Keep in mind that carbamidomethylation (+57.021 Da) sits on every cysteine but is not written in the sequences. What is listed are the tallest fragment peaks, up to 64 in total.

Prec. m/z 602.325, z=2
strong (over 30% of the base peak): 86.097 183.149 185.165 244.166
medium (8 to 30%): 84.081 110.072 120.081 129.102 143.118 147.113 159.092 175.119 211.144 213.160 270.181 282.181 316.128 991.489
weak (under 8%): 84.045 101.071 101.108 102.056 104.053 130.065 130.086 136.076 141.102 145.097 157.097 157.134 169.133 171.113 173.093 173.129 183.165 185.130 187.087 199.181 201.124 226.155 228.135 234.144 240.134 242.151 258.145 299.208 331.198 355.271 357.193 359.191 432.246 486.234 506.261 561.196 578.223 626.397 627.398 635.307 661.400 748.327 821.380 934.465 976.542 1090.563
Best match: LVGLWEFDPK
Estimated confidence: near certain
PTMs: none; Formula: C59H86N12O15; Calculated monoisotopic mass: 1202.6336 Da; Backbone bonds with an ion: 9 of 9; Protein: Winged helix DNA-binding domain-containing protein (MXAN_5528, Q1D102); Position in protein: 352-361; Order taken from the database: none
Peak annotations: y1 = 147.113, y2 = 244.166, y3 = 359.191, y4 = 506.261, y5 = 635.307, y6 = 821.380, y7 = 934.465, y8 = 991.489, y9 = 1090.563, b2 = 213.160, b3 = 270.181, y1-H2O = 129.102, y1-NH3 = 130.086, y2-H2O = 226.155, a2 = 185.165, int GL-CO = 143.118, int VG = 157.097, int GL = 171.113, int WE = 316.128, int GLW = 357.193, int GLWE = 486.234, int WEFD = 578.223, E-H2O immonium = 84.045, K-NH3 immonium = 84.081, L/I immonium = 86.097, K immonium = 101.108, E immonium = 102.056, F immonium = 120.081, W immonium = 159.092

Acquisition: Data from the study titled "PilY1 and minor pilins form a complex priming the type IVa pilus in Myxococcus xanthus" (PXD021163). Sample organism: Myxococcus xanthus DK 1622. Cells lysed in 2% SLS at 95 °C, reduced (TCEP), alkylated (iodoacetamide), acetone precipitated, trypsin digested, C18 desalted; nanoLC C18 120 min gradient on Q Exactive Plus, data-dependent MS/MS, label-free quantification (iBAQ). Experimental condition: strain: DK1622 derivative. Peptides were generated by digestion with trypsin.